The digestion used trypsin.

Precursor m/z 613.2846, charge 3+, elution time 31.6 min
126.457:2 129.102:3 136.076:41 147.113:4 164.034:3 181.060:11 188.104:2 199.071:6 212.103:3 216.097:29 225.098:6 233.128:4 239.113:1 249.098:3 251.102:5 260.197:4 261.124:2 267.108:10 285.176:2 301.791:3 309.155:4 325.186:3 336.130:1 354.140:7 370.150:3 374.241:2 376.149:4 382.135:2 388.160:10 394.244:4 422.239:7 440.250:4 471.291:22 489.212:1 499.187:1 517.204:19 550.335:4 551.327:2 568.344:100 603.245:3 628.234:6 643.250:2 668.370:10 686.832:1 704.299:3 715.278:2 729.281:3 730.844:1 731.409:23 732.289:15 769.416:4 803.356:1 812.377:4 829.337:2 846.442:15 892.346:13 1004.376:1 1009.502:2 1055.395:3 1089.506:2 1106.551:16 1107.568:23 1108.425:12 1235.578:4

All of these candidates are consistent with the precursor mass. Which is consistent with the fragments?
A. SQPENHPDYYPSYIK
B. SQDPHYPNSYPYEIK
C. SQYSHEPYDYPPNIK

C
Count of matched b and y ions: 3 for A, 4 for B and 15 for C.

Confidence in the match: confident
Interpreted peaks: 568.344 -> y5, 136.076 -> imm(Y), 216.097 -> b2, 731.409 -> y6, 471.291 -> y4, 517.204 -> internal YSHE, 1106.551 -> y9, 846.442 -> y7, 732.289 -> b6, 388.160 -> internal YSH, 267.108 -> internal HE, 354.140 -> internal SHE, 422.239 -> internal PPNI, 225.098 -> internal SH, 199.071 -> b2-NH3, 251.102 -> internal YS, 309.155 -> internal PPN, 233.128 -> internal PY-CO, 376.149 -> internal PYD, 260.197 -> y2, 147.113 -> y1, 1235.578 -> y10, 370.150 -> internal YSH-H2O, 212.103 -> internal PN, 603.245 -> b5, 704.299 -> a6, 249.098 -> internal HE-H2O, 129.102 -> y1-H2O, 325.186 -> internal PNI, 551.327 -> y5-NH3, 1009.502 -> y8, 1089.506 -> y9-NH3, 829.337 -> b7, 188.104 -> a2, 374.241 -> y3, 261.124 -> internal PY, 715.278 -> b6-NH3, 336.130 -> internal SHE-H2O, 686.832 -> y11++, 803.356 -> y13-NH3++, 239.113 -> internal HE-CO